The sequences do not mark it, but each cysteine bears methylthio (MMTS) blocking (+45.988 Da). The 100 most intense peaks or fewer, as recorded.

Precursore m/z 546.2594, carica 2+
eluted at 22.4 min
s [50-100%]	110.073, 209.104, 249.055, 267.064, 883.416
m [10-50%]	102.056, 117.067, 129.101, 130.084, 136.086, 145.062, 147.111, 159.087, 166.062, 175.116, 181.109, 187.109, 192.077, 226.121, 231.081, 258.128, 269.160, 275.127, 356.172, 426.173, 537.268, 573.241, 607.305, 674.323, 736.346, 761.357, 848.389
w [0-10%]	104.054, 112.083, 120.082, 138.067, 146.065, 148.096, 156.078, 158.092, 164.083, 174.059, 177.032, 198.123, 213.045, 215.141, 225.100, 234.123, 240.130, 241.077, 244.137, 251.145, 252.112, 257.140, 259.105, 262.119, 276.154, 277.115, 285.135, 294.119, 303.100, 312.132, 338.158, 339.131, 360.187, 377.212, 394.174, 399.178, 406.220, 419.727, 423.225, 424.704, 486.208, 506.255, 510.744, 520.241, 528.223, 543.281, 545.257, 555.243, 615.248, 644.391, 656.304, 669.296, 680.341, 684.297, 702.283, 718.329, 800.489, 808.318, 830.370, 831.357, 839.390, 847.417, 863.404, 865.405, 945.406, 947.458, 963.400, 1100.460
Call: GSVSSHNFEK (99%)
PTMs: none
Error: -0.1 ppm
Share of listed intensity explained: 31%
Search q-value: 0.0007
Order not fixed by the main ion series: G1-S2
Annotation:
- 102.056: imm. E
- 110.073: imm. H
- 117.067: a2
- 120.082: imm. F
- 129.101: y1-H2O
- 130.084: y1-NH3
- 145.062: b2
- 147.111: y1
- 226.121: b3-H2O
- 276.154: y2
- 294.119: internal SSH-H2O
- 312.132: internal SSH
- 399.178: internal HNF
- 423.225: y3
- 424.704: y7²⁺
- 426.173: internal SSHN
- 486.208: internal SHNF
- 520.241: y4-NH3
- 528.223: internal HNFE
- 537.268: y4
- 555.243: b6
- 656.304: y5-H2O
- 669.296: b7
- 674.323: y5
- 761.357: y6
- 830.370: y7-H2O
- 831.357: y7-NH3
- 848.389: y7
- 945.406: b9
- 947.458: y8

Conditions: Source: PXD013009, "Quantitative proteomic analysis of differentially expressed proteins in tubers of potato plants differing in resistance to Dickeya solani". The specimen is from Solanum tuberosum. Recorded for this sample: material: tuber tissue. Enzymatic digestion was performed using trypsin. The mass spectrometer used for acquisition was Q Exactive.